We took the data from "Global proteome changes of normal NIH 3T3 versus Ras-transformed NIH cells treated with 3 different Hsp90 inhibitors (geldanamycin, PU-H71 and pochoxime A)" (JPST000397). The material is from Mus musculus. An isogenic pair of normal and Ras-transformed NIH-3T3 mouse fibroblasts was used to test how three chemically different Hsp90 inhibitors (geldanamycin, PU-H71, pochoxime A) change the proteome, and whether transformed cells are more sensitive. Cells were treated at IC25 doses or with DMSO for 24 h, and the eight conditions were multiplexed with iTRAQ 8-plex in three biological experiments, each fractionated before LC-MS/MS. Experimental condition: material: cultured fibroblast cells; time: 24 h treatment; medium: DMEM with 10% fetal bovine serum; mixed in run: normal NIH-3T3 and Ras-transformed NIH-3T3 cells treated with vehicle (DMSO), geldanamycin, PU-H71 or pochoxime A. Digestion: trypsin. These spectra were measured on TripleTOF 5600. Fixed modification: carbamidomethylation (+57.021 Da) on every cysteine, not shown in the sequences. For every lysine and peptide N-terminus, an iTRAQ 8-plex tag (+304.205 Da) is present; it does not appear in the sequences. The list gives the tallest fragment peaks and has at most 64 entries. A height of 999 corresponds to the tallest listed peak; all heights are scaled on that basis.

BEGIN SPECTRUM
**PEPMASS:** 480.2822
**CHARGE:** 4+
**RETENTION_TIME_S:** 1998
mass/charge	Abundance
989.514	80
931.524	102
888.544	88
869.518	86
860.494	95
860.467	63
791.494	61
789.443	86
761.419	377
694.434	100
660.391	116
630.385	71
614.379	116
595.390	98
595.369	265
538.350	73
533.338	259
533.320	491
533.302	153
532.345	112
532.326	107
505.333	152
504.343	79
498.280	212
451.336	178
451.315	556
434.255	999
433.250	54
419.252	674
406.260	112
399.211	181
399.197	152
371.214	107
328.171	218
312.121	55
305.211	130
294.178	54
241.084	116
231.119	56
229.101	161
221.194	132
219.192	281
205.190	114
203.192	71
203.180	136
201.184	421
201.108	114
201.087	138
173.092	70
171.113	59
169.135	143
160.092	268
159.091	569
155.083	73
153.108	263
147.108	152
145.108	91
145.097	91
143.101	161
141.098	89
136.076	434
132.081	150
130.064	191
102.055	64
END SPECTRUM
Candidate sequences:
1) EVPMVAVPPVGSK: 99%
Modifications: only the fixed ones
Elemental formula: C73[13C]14H148N20[15N]2O23S
Calculated monoisotopic mass: 1917.1219 Da
Precursor mass error: -11.5 ppm
Bond coverage: 12 of 12
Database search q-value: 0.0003
Taxon: Mus musculus
Measured neutral mass: 1917.100 Da
Residues whose order the peaks leave open: none
Assignments:
102.055  imm. E
305.211  intact tag
328.171  int(VPM)
406.260  a1
434.255  b1
451.315  y1
505.333  a2
533.320  b2
538.350  y2
595.369  y3
630.385  b3
694.434  y4
761.419  b4
791.494  y5
860.494  b5
888.544  y6
931.524  b6